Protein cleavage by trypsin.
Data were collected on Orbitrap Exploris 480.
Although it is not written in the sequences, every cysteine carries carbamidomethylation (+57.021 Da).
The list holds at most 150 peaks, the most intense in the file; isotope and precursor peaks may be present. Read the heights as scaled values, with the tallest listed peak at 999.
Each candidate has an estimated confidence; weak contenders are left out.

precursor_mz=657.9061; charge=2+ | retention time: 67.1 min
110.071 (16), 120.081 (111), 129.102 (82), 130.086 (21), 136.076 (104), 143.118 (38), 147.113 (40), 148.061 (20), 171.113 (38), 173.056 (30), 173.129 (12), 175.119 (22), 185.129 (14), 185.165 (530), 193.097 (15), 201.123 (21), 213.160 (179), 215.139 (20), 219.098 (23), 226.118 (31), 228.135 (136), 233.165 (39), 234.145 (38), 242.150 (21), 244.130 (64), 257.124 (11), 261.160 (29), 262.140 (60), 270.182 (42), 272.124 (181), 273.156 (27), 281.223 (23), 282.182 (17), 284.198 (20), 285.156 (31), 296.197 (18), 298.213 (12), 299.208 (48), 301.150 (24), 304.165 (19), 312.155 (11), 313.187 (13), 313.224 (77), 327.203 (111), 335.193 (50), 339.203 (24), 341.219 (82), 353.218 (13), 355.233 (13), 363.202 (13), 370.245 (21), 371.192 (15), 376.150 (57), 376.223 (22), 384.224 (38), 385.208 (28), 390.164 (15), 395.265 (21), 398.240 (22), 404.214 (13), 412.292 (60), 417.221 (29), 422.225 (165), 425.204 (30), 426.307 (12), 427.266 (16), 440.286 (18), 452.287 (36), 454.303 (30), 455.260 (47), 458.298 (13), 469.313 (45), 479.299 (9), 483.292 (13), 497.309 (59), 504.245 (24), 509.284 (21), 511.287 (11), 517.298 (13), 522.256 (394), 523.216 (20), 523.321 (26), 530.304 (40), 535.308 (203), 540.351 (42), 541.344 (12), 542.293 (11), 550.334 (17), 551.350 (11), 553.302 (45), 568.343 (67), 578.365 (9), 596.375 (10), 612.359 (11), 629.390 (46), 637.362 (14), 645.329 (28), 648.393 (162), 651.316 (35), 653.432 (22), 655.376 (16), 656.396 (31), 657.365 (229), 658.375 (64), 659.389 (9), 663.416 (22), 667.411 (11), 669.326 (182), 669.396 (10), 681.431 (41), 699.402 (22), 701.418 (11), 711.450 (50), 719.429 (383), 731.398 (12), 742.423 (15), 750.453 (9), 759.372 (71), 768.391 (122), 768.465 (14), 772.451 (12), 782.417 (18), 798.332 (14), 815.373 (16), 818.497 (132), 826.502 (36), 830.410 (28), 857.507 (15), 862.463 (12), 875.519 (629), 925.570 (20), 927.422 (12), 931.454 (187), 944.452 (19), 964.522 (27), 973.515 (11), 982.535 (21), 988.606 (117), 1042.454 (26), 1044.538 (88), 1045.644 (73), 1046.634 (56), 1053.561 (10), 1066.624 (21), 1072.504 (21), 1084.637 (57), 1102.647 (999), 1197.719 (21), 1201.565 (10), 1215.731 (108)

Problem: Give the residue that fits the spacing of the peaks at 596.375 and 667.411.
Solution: The residue mass of alanine (A) is 71.037, which matches the gap of 71.036.

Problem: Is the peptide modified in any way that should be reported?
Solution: No reportable modification.

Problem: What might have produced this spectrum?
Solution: VLGGLGVAILSTSK
Estimated confidence: high

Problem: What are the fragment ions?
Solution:
147.113: y1
234.145: y2
335.193: y3
422.225: y4
535.308: y5
648.393: y6
719.429: y7
818.497: y8
875.519: y9
988.606: y10
523.321: y11++
1102.647: y12
1215.731: y13
213.160: b2
270.182: b3
327.203: b4
440.286: b5
497.309: b6
596.375: b7
667.411: b8
129.102: y1-H2O
130.086: y1-NH3
404.214: y4-H2O
517.298: y5-H2O
701.418: y7-H2O
857.507: y9-H2O
1084.637: y12-H2O
1197.719: y13-H2O
479.299: b6-H2O
578.365: b7-H2O
185.165: a2
299.208: a4
412.292: a5
469.313: a6
143.118: int. LG-CO
171.113: int. LG
173.129: int. LS-CO
185.129: int. AI
201.123: int. LS
228.135: int. LGG
284.198: int. VAI
285.156: int. GGLG
298.213: int. AIL
341.219: int. LGGL
Further peaks fit a co-eluting peptide: DGVLYVFPYDK (2+), giving b2 173.056, y2 262.140, b3 272.124, b4 385.208, y3 425.204, y4 522.256, y5 669.326, y6 768.391, y7 931.454, y8 1044.538